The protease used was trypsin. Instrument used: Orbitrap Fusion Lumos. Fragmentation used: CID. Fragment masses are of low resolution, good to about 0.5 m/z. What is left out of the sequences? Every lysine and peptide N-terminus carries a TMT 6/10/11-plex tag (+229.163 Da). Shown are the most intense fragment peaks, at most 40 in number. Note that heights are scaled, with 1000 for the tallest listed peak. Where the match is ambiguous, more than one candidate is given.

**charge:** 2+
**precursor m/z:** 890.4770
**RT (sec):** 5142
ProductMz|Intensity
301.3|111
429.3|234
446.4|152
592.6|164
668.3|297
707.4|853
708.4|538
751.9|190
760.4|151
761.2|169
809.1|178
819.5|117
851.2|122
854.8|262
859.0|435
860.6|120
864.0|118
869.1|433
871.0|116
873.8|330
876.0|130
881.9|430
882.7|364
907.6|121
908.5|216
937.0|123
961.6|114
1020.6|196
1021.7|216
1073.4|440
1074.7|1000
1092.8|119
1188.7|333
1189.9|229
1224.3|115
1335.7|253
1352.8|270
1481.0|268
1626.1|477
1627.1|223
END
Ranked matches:
1. AQYDTVLANEVTAR: 99%
PTMs: only the fixed ones
Molecular formula: C74[13C]4H127N20[15N]O26
Intensity explained: 44%
Bonds covered: 7 of 13
Measured neutral mass: 1778.939 Da
Order taken from the database: T5-V6, A8-E10, V11-R14
Fragment matches: 301.3: b1, 429.3: b2, 446.4: y4, 592.6: b3, 707.4: b4, 760.4: y7, 873.8: y8, 881.9: parent-H2O^2+, 907.6: b6, 1020.6: b7, 1073.4: y10, 1074.7: b8-NH3, 1188.7: y11, 1189.9: y11 isotope